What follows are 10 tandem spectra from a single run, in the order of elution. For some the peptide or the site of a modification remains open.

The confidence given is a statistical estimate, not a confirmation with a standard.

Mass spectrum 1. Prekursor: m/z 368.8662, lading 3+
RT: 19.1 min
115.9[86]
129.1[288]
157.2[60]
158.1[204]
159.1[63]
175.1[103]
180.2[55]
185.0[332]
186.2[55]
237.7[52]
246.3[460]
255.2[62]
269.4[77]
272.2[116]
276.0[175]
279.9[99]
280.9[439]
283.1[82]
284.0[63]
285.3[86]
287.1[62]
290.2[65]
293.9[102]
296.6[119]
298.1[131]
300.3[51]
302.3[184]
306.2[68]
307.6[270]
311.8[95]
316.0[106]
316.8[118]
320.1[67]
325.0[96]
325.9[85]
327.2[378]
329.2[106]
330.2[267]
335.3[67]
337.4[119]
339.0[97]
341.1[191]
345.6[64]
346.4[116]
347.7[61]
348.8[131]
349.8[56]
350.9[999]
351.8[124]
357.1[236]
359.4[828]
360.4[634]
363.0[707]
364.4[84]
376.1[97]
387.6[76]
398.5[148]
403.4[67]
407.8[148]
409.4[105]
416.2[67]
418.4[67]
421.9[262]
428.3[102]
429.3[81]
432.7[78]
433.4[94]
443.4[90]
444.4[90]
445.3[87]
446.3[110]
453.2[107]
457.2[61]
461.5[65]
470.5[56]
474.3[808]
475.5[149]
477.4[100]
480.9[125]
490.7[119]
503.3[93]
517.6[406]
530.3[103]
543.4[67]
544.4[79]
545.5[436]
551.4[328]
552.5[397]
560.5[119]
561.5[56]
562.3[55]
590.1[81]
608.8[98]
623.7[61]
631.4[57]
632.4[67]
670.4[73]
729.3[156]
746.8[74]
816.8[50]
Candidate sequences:
1. AKM[Oxidation]VNADLAR, 99%
PTMs: oxidation on M3 | Order not shown by the fragments: K2-V4
Peak assignments: y1 175.1, y2 246.3, b5++ 280.9, y6++ or b3-NH3 330.2, y3 359.4, prec-H2O+++ 363.0, b4 446.3, y4 474.3, y4 iso1 475.5, y9++ 517.6, y5 545.5, b5 560.5, b5 iso1 561.5, b6 631.4

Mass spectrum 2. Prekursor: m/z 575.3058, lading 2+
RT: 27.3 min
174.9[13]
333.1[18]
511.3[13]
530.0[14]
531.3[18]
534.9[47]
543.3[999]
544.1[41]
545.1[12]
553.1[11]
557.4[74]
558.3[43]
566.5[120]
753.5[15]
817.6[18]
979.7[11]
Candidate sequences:
1. RM[Oxidation]SLLAEASR, 60%
Peak assignments: y3 333.1, prec-H2O++ 566.5

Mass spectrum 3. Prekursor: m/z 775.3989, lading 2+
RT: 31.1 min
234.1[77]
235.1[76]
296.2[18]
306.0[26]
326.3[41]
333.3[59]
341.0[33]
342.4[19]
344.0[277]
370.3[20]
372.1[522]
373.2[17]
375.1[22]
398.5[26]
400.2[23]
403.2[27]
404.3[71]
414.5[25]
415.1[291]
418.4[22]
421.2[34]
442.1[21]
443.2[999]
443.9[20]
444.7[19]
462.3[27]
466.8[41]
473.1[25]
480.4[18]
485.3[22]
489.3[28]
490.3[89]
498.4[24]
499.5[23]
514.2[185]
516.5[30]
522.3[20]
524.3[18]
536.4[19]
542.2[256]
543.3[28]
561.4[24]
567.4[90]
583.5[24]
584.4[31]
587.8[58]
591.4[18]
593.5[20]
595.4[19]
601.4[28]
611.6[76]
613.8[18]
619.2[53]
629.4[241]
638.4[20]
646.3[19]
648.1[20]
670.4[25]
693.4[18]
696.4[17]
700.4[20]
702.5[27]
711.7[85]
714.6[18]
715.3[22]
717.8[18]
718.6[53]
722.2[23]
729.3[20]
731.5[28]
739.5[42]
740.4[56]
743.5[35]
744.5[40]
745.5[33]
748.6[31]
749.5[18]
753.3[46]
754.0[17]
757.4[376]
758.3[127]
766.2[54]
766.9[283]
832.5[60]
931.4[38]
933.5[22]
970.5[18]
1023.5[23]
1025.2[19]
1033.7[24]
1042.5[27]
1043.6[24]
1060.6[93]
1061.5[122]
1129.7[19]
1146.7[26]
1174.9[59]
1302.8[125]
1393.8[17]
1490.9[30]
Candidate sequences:
1. RAFDEVNTQLQTK, 99%
PTMs: none | Order not shown by the fragments: R1-D4, V6-T8, L10-Q11, T12-K13
Peak assignments: a4 462.3, y4 489.3, b4 490.3, b5-H2O 601.4, b5 619.2, b8 933.5, y9-H2O 1042.5, y9 1060.6, b9 1061.5, b11 1302.8

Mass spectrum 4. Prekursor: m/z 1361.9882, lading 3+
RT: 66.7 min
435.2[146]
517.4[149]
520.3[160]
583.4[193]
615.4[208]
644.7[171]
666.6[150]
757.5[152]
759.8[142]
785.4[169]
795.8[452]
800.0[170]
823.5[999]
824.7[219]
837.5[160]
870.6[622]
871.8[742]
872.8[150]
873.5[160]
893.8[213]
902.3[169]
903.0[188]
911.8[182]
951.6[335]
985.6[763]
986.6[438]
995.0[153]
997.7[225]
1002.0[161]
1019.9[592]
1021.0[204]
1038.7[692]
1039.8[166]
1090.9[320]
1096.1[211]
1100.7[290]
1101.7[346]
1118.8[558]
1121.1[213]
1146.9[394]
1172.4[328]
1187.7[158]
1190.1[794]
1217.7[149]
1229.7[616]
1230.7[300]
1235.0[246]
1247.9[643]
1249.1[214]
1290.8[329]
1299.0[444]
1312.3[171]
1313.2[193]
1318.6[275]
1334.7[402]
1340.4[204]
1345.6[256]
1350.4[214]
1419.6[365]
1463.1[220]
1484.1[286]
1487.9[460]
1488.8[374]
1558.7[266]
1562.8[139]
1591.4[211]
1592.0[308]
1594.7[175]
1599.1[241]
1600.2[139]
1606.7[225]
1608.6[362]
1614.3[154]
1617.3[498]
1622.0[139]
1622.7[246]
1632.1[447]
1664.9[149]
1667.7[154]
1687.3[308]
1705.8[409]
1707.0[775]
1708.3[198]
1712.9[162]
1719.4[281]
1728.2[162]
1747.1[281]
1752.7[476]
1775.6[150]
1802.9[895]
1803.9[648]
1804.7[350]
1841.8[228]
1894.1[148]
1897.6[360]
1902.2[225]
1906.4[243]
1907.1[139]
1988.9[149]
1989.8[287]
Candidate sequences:
1. VREPVIEPVVEDVEDSTDSSVGEEEEEDDLIKEIVR, 99%
PTMs: none | Order not shown by the fragments: V1-V5, I6-E7, P8-V10, D12-V13, E14-D15, I31-R36
Peak assignments: y10++ or b11-H2O++ 615.4, y6 757.5, b7 823.5, y7 870.6, y14++ 873.5, y16++ 951.6, y8 985.6, y8 iso1 986.6, y17++ 995.0, y18++ 1038.7, y19++ 1096.1, y9 1100.7, b10 1118.8, y20++ 1146.9, y21++ 1190.1, y10 1229.7, y10 iso1 1230.7, b23++ 1235.0, y22++ or b11 1247.9, b24++ 1299.0, y23++ 1312.3, y25++ 1419.6, y12 1487.9, y12 iso1 1488.8, b15 1705.8, y31++ 1752.7, y15 1802.9, y15 iso1 1803.9, b17 1894.1, y16 1902.2, y17 1988.9

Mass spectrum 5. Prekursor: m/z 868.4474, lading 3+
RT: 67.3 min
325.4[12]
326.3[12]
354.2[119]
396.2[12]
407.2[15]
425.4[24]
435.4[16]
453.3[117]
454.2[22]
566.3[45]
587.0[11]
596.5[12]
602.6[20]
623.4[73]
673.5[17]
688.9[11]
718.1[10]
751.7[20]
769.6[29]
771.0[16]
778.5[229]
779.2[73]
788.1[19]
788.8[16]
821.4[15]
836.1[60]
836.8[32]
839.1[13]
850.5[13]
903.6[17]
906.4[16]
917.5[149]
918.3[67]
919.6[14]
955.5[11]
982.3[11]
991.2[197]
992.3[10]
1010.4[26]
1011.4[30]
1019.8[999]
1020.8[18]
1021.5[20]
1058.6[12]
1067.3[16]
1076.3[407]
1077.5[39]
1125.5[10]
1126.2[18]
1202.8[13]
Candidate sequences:
1. [Gln->pyro-Glu]-QIEVLGFYDPLQGKEDADRVSLK, 99%
PTMs: cyclisation to pyroglutamate on the N-terminus | Order not shown by the fragments: Q1-E3, P10-D18, R19-K23
Peak assignments: b3 354.2, b4 453.3, b4 iso1 454.2, b5 566.3, y5 602.6, b6 623.4, y14-H2O++ 769.6, y14++ 778.5, y15++ 836.1, y16++ 917.5, y17++ 991.2, y18-H2O++ 1010.4, y18++ 1019.8, y19++ 1076.3

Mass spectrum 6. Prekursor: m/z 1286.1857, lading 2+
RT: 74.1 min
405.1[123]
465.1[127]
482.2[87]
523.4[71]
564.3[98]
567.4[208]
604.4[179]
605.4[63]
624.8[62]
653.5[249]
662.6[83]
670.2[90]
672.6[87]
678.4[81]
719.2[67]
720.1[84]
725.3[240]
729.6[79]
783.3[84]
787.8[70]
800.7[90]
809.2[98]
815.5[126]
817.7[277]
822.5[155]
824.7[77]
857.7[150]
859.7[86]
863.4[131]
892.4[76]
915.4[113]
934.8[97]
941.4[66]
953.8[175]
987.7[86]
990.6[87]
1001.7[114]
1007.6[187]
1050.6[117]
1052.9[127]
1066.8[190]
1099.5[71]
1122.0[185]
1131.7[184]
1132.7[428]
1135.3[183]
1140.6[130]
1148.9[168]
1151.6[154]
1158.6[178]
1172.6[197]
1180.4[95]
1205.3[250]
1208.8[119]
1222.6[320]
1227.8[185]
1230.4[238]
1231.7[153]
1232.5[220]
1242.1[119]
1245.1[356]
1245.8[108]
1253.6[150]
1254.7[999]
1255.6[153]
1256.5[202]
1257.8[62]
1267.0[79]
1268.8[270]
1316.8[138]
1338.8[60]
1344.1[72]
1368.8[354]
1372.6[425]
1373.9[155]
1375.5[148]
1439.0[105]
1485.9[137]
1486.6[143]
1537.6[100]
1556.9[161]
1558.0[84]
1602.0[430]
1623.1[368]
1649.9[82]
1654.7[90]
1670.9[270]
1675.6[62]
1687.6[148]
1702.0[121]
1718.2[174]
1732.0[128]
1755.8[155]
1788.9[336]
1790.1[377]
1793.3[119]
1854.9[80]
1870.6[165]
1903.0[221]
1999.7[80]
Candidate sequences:
1. VGELTGLLTSDLGALNSIVNDNISR, 99%
PTMs: none | Order not shown by the fragments: V1-L7, S10-D11, A14-L15, N16-N20, D21-R25
Peak assignments: b5-H2O 482.2, y5 604.4, y5 iso1 605.4, b7 670.2, b8 783.3, y10 1131.7, b13 1256.5, y13 1372.6, y14 1485.9, y16-NH3 1670.9, y16 1687.6, y17 1788.9

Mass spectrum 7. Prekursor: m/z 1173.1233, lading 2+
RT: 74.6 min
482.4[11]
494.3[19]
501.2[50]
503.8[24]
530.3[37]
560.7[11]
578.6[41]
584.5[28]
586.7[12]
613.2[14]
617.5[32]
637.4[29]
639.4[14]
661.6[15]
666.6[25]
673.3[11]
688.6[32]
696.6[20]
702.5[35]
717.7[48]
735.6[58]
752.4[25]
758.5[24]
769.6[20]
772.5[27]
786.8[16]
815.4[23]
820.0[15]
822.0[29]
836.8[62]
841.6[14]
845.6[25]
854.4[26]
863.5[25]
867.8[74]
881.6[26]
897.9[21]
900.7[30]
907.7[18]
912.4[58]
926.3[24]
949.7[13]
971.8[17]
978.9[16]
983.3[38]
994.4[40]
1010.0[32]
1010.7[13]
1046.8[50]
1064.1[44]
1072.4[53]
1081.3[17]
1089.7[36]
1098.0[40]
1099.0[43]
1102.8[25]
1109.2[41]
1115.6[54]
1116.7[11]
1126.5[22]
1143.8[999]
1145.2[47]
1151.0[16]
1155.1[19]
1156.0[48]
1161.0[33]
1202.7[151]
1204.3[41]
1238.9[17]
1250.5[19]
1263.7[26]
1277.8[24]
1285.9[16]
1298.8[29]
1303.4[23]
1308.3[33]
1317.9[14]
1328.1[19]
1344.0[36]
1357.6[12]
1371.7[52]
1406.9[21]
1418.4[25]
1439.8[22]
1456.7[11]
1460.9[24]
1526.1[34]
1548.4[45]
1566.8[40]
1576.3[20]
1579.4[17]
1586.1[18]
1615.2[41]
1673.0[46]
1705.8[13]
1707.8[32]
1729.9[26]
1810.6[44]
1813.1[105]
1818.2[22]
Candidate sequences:
1. SDLPFLSVDDIPPITTVGGFVR, 99%
PTMs: none | Order not shown by the fragments: S1-L6, S7-D10, P13-T15, T16-R22
Peak assignments: y6-NH3 617.5, y7 735.6, y10 1046.8, b10 1089.7, y11 1143.8, b11 1202.7, y16 1673.0

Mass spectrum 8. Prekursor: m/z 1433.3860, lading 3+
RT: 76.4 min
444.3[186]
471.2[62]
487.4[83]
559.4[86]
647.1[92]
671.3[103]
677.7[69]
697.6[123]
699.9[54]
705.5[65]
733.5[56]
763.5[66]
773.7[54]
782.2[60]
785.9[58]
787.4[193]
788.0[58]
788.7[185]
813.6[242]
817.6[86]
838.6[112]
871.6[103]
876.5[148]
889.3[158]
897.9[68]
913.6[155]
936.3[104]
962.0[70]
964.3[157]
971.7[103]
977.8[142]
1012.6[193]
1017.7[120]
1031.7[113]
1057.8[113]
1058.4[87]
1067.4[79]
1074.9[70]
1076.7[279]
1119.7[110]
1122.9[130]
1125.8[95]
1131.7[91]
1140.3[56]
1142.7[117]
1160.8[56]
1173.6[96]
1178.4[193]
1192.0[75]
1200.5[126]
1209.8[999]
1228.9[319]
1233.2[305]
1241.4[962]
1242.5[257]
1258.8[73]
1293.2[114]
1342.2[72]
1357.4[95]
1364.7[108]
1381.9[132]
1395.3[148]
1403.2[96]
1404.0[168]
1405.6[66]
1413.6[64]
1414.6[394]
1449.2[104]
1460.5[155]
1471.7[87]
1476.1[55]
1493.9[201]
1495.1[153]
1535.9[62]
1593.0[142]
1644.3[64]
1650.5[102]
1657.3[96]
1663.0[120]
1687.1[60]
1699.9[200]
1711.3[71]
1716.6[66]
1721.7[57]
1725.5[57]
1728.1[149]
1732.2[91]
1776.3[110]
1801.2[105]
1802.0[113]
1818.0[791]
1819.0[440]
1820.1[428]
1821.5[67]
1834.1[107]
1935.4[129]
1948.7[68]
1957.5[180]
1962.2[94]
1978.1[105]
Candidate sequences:
1. RNDTM[Oxidation]ELTVTDIEKLEQVFSDPQVLNFFANPTITVEK, 90%
PTMs: oxidation on M5 | Order not shown by the fragments: R1-T4, M5-E6, T8-V9, T10-D11, E13-K14, L15-F19, S20-D21, P22-Q23, L25-F27, F28-N30, P31-K37
Peak assignments: b4 487.4, b11++ 647.1, b6 763.5, y7 787.4, b7 876.5, b18-H2O++ 1057.8, b9 1076.7, y10 1119.7, b19++ 1140.3, b21++ 1241.4, b24++ 1403.2, b12 1405.6, y13 1493.9, y13 iso1 1495.1, y14 1593.0, b14 1663.0, y16 1818.0, y16 iso1 1819.0

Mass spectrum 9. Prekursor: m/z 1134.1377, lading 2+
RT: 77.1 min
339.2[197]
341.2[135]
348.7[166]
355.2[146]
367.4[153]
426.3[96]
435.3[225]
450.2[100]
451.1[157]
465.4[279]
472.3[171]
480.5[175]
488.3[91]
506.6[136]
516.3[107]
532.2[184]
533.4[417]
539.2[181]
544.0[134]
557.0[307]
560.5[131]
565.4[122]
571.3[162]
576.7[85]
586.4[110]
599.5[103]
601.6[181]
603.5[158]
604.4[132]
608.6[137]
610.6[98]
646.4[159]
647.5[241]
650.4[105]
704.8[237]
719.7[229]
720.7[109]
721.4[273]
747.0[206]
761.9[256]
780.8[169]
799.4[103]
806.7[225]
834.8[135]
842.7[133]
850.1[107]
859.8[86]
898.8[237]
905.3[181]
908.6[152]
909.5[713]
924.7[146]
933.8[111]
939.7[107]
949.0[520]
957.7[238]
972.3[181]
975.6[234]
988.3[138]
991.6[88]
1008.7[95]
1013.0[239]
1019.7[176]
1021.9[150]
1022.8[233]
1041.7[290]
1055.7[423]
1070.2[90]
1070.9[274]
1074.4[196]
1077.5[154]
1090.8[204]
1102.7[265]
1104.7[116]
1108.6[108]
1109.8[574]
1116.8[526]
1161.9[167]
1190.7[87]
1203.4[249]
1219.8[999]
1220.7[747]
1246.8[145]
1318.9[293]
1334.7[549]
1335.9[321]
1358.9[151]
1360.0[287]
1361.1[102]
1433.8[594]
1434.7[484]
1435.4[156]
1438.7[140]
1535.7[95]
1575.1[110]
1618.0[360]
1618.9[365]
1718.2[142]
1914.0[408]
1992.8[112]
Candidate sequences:
1. LQIPVVAIVDPNVPLEFFEK, 99%
PTMs: none | Order not shown by the fragments: L1-I3, P11-N12, P14-K20
Peak assignments: b3 355.2, b4-NH3 435.3, b5-H2O 533.4, y10++ 610.6, b6 650.4, b7 721.4, a8 806.7, b8 834.8, y16++ 908.6, y7 909.5, b9 933.8, y8-NH3 991.6, y8 1008.7, y9-H2O 1104.7, y10 1219.8, y10 iso1 1220.7, y11 1334.7, b13 1358.9, y12 1433.8, y12 iso1 1434.7, y14 1618.0, y14 iso1 1618.9

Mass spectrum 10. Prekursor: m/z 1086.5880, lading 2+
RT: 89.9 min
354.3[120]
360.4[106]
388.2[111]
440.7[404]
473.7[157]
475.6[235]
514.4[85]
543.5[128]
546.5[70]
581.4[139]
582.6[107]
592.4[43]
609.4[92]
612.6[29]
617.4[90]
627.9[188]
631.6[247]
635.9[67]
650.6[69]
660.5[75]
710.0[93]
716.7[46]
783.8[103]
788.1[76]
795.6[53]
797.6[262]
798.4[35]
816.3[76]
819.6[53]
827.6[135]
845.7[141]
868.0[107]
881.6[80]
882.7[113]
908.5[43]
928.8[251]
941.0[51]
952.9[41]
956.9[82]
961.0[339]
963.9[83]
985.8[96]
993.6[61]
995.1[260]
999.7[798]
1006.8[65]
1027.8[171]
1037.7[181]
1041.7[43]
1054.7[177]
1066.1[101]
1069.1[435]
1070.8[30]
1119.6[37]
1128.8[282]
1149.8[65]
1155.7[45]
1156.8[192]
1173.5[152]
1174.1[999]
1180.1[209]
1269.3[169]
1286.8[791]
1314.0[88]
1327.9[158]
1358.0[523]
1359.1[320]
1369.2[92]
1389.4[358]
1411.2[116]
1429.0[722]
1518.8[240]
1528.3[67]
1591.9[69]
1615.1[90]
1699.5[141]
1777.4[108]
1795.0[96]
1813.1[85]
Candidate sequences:
1. VGLDM[Oxidation]LVAALVNDTIGTLAGGR, 90%
PTMs: oxidation on M5 | Order not shown by the fragments: V1-V7, V11-N12, T14-I15, G16-L18, A19-R22
Peak assignments: y4 360.4, b5-H2O 514.4, y7 631.6, a7 716.7, b8-H2O 797.6, b8-H2O iso1 798.4, y9-H2O 827.6, y9 845.7, y10 961.0, b10 999.7, a11 1070.8, y12-H2O 1155.7, y12-NH3 1156.8, y13 1286.8, b13 1327.9, y14 1358.0, y14 iso1 1359.1, y15 1429.0, b18 1813.1

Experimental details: Taxonomy: Arabidopsis thaliana. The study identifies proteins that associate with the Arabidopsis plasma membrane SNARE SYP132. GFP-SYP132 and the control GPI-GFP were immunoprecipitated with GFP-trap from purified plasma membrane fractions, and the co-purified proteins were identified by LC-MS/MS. Sample details: material: plasma membrane fraction, GFP-trap co-immunoprecipitate. Proteolytic enzyme: trypsin. MS instrument: LTQ Orbitrap Elite | fragmentation: CID. MS2 resolution: low (0.5 m/z tolerance).